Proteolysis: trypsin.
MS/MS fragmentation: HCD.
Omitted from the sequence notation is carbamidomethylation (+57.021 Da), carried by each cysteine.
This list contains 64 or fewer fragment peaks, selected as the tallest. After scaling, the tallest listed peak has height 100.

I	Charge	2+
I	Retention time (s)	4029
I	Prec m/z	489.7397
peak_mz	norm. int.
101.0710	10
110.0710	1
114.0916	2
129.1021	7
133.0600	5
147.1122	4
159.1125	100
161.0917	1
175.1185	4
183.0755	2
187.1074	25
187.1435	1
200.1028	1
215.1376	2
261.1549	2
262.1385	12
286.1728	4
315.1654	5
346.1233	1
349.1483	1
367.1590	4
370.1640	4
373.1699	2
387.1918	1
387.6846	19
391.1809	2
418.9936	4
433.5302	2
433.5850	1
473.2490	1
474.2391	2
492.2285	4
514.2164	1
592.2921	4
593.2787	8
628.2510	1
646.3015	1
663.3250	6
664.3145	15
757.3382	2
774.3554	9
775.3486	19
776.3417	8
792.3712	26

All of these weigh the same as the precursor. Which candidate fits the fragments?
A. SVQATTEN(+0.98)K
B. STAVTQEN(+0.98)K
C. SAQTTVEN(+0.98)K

Answer: A, SVQATTEN(+0.98)K. b and y ion matches: 9 for A, 3 for B and 3 for C.

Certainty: firm
Labelled peaks:
| m/z | ion |
|---|---|
| 101.0710 | immonium Q |
| 129.1021 | y1-H2O+ |
| 147.1122 | y1+ |
| 159.1125 | a2+ |
| 187.1074 | b2+ |
| 200.1028 | internal QA |
| 262.1385 | y2+ |
| 315.1654 | b3+ |
| 346.1233 | internal TEN(+0.98) |
| 373.1699 | y3-H2O+ |
| 387.6846 | y7-H2O++ |
| 391.1809 | y3+ |
| 492.2285 | y4+ |
| 593.2787 | y5+ |
| 646.3015 | y6-H2O+ |
| 664.3145 | y6+ |
| 774.3554 | y7-H2O+ |
| 775.3486 | y7-NH3+ |
| 792.3712 | y7+ |